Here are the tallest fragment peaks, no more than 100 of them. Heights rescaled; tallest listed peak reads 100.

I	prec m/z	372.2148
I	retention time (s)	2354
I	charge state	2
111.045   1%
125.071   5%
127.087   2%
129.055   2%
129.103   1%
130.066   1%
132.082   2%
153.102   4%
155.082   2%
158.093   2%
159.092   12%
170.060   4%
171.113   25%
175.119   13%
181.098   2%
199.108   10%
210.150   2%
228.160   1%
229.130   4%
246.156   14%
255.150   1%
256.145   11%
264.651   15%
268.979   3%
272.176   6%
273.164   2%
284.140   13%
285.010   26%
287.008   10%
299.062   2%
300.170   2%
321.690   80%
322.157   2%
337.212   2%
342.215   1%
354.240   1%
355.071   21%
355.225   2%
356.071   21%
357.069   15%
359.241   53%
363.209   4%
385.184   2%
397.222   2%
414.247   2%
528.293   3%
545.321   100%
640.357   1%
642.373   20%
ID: TPWIAR
P(correct): 0.98
Also possible: none
Modified residues: none
Elemental formula: C35H54N10O8
Calculated monoisotopic mass: 742.4126 Da
Protein: Guanylate-binding protein 6 (GBP6, Q6ZN66)
Location: 590-595
Residues the ladder does not order: none
Labelled peaks:
  175.119 y1
  246.156 y2
  359.241 y3
  545.321 y4
  273.164 y4^2
  642.373 y5
  321.690 y5^2
  199.108 b2
  385.184 b3
  158.093 y1-NH3
  229.130 y2-NH3
  342.215 y3-NH3
  528.293 y4-NH3
  264.651 y4-NH3^2
  181.098 b2-H2O
  171.113 a2
  363.209 parent-H2O^2
  256.145 int. PW-CO
  272.176 int. WI-CO
  284.140 int. PW
  300.170 int. WI
  397.222 int. PWI
  159.092 immonium W

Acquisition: organism=Homo sapiens. Fragmentation type: HCD.